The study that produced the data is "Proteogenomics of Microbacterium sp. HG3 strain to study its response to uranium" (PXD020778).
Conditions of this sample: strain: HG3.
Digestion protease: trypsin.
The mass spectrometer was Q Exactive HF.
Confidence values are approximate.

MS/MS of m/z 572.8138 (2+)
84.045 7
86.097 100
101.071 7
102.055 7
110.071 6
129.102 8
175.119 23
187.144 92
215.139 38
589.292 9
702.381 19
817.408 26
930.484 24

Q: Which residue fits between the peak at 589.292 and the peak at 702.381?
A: Here the gap is 113.089, a match for leucine or isoleucine (L/I) with its residue mass of 113.084.

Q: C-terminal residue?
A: That is arginine (R).

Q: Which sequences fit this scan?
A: TLLDIADLDR 0.99

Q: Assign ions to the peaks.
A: y_1+ at 175.119; y_5+ at 589.292; y_6+ at 702.381; y_7+ at 817.408; y_8+ at 930.484; b_2+ at 215.139; a_2+ at 187.144; Imm-L/I at 86.097